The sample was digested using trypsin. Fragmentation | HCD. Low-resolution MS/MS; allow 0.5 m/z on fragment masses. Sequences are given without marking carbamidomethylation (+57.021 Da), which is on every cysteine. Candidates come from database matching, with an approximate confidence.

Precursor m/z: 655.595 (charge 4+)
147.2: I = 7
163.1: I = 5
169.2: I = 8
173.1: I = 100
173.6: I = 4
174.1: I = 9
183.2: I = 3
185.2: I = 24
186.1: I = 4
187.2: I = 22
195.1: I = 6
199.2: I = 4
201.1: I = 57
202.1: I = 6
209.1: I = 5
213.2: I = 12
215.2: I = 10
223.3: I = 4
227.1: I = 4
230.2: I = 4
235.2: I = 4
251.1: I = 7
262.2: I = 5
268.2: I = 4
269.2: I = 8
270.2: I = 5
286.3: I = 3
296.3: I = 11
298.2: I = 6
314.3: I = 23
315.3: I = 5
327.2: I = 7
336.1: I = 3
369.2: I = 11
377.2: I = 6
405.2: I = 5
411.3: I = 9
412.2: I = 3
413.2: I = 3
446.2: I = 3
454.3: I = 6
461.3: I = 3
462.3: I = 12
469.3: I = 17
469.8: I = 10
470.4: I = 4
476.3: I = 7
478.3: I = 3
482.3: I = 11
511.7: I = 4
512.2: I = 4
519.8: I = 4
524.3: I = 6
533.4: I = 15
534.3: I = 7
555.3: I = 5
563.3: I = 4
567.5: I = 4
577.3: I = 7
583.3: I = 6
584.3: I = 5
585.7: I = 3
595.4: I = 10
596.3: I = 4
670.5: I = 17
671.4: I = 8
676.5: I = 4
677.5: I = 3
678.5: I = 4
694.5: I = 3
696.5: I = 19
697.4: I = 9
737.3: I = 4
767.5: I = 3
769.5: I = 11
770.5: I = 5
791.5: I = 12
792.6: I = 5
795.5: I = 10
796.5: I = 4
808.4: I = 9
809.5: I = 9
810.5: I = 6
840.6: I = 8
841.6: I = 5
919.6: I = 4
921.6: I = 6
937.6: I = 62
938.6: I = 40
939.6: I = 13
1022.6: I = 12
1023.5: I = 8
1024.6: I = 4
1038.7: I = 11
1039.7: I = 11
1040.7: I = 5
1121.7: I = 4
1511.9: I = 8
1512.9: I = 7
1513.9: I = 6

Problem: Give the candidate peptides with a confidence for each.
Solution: SLLVTLACHLPNDFTPAVHASLDK
Posterior probability: 99%
Could also be: none

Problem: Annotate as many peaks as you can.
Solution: [(147.2, "y1"), (262.2, "y2"), (462.3, "y4"), (533.4, "y5"), (670.5, "y6"), (769.5, "y7"), (840.6, "y8"), (937.6, "y9"), (469.3, "y9²⁺"), (1038.7, "y10"), (519.8, "y10²⁺"), (1511.9, "y14"), (201.1, "b2"), (314.3, "b3"), (791.5, "b14²⁺"), (696.5, "b19³⁺"), (919.6, "y9-H2O"), (183.2, "b2-H2O"), (296.3, "b3-H2O"), (173.1, "a2"), (286.3, "a3"), (671.4, "y6 isotope"), (770.5, "y7 isotope"), (841.6, "y8 isotope"), (938.6, "y9 isotope"), (1512.9, "y14 isotope")]

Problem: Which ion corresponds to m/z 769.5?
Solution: m/z 769.5: y7, the last 7 residues (VHASLDK), charge 1+.

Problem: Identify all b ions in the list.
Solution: b2, b3, b14 and b19.

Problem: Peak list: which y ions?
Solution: y1, y2, y4, y5, y6, y7, y8, y9, y10 and y14.

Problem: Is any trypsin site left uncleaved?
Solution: No missed cleavages.